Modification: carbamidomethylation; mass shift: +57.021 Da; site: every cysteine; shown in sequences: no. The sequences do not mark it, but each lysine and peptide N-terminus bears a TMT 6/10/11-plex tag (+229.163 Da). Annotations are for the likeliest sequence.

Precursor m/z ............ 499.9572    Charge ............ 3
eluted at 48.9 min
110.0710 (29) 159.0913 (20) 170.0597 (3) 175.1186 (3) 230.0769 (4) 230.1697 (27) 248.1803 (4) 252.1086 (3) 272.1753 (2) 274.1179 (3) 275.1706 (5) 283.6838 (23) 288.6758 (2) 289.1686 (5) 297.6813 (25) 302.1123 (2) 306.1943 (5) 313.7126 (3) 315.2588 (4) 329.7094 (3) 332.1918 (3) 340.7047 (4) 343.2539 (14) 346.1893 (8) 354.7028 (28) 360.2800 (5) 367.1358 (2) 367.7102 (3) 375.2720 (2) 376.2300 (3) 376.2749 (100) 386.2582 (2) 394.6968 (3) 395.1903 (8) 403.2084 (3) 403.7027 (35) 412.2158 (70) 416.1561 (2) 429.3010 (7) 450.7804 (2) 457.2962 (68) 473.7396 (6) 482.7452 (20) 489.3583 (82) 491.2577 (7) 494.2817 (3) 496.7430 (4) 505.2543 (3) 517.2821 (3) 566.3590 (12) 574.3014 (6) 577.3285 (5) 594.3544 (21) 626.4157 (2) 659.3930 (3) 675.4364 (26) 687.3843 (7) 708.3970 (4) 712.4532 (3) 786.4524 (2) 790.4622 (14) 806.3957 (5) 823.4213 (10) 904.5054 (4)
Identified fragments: 110.0710 is immonium H, 159.0913 is immonium W, 230.0769 is ND internal, 230.1697 is tag ion, 252.1086 is NH internal, 274.1179 is DW-CO internal, 288.6758 is b3-H2O 2+, 289.1686 is b3-NH3 2+, 297.6813 is b3 2+, 302.1123 is DW internal, 315.2588 is a1, 329.7094 is y3-NH3 2+, 343.2539 is b1, 346.1893 is b4-NH3 2+, 354.7028 is b4 2+, 367.1358 is HND internal, 376.2749 is y1, 403.2084 is b5-H2O 2+, 403.7027 is b5-NH3 2+, 412.2158 is b5 2+, 416.1561 is NDW internal, 429.3010 is a2, 457.2962 is b2, 489.3583 is y2, 494.2817 is prec-NH3 3+, 496.7430 is b6-NH3 2+, 505.2543 is b6 2+, 566.3590 is a3, 577.3285 is b3-NH3, 594.3544 is b3, 675.4364 is y3, 708.3970 is b4, 790.4622 is y4, 806.3957 is b5-NH3, 823.4213 is b5, 904.5054 is y5
Putative peptide: LNHNDWIK - 99%
PTMs: only the fixed ones; Formula: C63[13C]8H110N16[15N]2O17; Precursor mass error: -0.5 ppm; Intensity explained: 82%; Bond coverage: 7 of 7; Measured neutral mass: 1496.850 Da; Order not shown by the fragments: none
Probable co-eluting peptide: TADGIVSHLK/3 at m/z 500.30, with 517.2821 is b3, 574.3014 is b4, 626.4157 is y3, 687.3843 is b5, 786.4524 is b6

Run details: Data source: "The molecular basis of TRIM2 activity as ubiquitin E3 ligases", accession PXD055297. The study's record names Homo sapiens and Mus musculus. The sample: method: TMT isobaric labelling, high pH reversed-phase fractionation, nanoLC-MS/MS DDA; fraction: fraction 3. For digestion, trypsin was used. The data were collected using HCD fragmentation.